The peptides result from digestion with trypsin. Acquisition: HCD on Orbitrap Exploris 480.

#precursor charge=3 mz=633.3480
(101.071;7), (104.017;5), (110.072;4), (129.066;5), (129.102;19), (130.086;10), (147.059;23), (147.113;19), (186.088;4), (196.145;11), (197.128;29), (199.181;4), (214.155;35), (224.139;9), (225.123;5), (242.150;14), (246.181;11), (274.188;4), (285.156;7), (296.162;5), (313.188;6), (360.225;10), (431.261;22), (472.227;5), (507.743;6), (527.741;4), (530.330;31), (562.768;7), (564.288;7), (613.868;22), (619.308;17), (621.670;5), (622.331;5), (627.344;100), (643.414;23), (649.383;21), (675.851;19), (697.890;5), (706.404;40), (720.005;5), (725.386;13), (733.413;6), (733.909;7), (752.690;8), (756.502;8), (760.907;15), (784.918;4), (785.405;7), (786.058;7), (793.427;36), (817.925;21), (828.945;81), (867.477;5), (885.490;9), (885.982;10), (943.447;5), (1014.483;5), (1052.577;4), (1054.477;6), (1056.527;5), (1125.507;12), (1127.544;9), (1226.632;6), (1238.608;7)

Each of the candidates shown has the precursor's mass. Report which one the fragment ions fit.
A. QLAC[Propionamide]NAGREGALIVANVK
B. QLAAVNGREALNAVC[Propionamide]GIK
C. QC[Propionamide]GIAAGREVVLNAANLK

QLAC[Propionamide]NAGREGALIVANVK, listed as A. b and y ions matched to peaks: 17 for A, 6 for B and 4 for C.

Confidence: fairly confident, 90%
Matched peaks: 101.071 [a1], 129.066 [internal AG], 129.102 [y1-H2O], 130.086 [y1-NH3], 147.113 [y1], 186.088 [internal NA], 214.155 [a2], 224.139 [b2-H2O], 225.123 [b2-NH3], 242.150 [b2], 246.181 [y2], 285.156 [internal VAN], 296.162 [b3-NH3], 313.188 [b3], 360.225 [y3], 431.261 [y4], 507.743 [b9++], 527.741 [b10-NH3++], 530.330 [y5], 562.768 [b11-H2O++], 613.868 [y12++], 619.308 [b12-H2O++], 627.344 [prec-H2O+++], 643.414 [y6], 649.383 [y13++], 675.851 [b13-H2O++], 697.890 [y14-NH3++], 706.404 [y14++], 725.386 [b14-H2O++], 756.502 [y7], 760.907 [b15-H2O++], 784.918 [y15-NH3++], 793.427 [y15++], 817.925 [b16-H2O++], 828.945 [y16++], 885.490 [y17++], 1014.483 [b9], 1054.477 [b10-NH3], 1125.507 [b11-NH3]